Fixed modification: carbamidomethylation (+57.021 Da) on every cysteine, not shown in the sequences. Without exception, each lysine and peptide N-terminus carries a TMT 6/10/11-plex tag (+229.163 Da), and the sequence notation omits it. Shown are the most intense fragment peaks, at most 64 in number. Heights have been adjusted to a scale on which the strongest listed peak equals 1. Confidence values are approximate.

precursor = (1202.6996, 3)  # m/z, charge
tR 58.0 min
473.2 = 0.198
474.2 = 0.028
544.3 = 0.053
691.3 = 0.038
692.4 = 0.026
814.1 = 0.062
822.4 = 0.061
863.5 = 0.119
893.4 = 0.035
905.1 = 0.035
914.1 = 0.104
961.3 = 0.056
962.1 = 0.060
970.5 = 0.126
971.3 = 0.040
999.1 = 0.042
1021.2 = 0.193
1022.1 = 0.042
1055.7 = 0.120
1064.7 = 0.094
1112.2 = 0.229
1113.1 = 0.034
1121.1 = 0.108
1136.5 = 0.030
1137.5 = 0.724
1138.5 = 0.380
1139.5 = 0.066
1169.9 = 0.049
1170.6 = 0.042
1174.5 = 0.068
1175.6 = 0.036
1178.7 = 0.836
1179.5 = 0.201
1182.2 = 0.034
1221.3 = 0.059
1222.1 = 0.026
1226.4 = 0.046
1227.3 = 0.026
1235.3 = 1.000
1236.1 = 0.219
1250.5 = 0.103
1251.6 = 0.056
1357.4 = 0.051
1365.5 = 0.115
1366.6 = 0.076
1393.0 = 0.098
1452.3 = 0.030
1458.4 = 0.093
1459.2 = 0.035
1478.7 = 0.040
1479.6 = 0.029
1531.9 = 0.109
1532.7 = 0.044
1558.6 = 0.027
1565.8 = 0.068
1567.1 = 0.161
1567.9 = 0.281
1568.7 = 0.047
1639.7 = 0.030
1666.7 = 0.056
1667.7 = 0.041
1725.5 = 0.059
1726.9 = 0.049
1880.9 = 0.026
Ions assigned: b(19)^2+ (1235.3) | b(18)^2+ (1178.7) | y(8) (1137.5) | y(8) isotope (1138.5) | b(25)^2+ (1567.9) | b(17)-H2O^2+ (1112.2) | y(2) (473.2) | b(15)^2+ (1021.2) | b(14)^2+ (970.5) | b(16)-H2O^2+ (1055.7) | b(12)^2+ (863.5) | y(10) (1365.5) | b(24)^2+ (1531.9) | b(17)^2+ (1121.1) | b(13)^2+ (914.1) | y(9) (1250.5) | b(22)^2+ (1393.0) | b(16)^2+ (1064.7) | b(23)^2+ (1458.4) | y(10) isotope (1366.6) | b(7) (1174.5) | y(12) (1565.8) | b(11)^2+ (814.1) | y(5) (822.4) | y(9) isotope (1251.6) | y(13) (1666.7) | y(3) (544.3) | b(21)^2+ (1357.4) | y(13) isotope (1667.7) | y(11) (1478.7) | y(4) (691.3) | b(7) isotope (1175.6) | y(6) (893.4) | b(13)-H2O^2+ (905.1) | y(22)^2+ (1452.3) | y(11) isotope (1479.6) | y(2) isotope (474.2) | y(15) (1880.9)
Likeliest peptide: VGAFVNKPINQVTLTSLDIPFAMFAPK (99%)
Modified residues: only the fixed ones
Matched intensity: 79%
Cleavages seen: 16 of 26
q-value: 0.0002
From protein: Autophagy-related protein 13 (ATG13, O75143)
Protein positions: 374-400
Protein's organism: Homo sapiens
Order not fixed by the main ion series: V1-V5, N6-K7, P8-Q11, P20-F21, P26-K27

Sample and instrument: Material from Homo sapiens was analysed. Experimental condition: material: cultured cells (cell lysate); medium: RPMI with 10% FBS. Peptides were produced with trypsin as the protease. These are CID spectra acquired on Orbitrap Fusion Lumos. Fragment tolerance: 0.5 m/z.